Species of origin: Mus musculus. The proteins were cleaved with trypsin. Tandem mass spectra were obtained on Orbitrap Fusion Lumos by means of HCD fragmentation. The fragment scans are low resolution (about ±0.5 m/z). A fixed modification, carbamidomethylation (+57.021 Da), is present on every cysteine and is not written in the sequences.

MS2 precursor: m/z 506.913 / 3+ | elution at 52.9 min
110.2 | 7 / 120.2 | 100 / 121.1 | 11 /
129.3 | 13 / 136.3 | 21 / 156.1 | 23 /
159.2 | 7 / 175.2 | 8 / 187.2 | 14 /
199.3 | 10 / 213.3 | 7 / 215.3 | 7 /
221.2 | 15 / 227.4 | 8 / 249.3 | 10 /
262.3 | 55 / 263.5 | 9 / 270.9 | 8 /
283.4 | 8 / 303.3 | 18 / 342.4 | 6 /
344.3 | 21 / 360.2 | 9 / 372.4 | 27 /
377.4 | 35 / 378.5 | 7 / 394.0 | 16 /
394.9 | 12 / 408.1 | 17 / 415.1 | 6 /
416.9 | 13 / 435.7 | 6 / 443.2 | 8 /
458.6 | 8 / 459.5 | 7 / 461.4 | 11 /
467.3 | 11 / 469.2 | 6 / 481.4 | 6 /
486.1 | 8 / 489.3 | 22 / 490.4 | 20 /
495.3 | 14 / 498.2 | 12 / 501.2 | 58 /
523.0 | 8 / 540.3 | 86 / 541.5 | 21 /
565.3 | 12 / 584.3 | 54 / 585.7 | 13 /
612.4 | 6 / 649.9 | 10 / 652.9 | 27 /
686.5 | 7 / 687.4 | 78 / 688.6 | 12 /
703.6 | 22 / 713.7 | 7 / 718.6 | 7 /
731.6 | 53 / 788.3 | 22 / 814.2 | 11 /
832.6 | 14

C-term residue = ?
Arginine, written R.

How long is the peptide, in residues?
13 residues long.

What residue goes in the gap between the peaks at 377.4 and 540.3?
Subtraction gives 162.9, which matches the residue mass of tyrosine (Y) (163.1).

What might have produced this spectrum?
KGSVPDFTFYDSR (prob. 99%)

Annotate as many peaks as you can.
ion	m/z
imm F	120.2
imm Y	136.3
y1	175.2
y2	262.3
y4++	270.9
y5++ or a4	344.3
y3-NH3	360.2
b4	372.4
y3	377.4
y3 M+1	378.5
b8-H2O++	408.1
b8++	416.9
b9-H2O++	481.4
precursor-H2O+++	501.2
y4	540.3
y4 M+1	541.5
b6	584.3
y5	687.4
b7	731.6
y6	788.3
b8	832.6

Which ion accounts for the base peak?
At m/z 120.2 the ion is imm F, which denotes the immonium ion of phenylalanine.

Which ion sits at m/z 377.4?
The ion y3 accounts for m/z 377.4: the last 3 residues (DSR), charge 1+.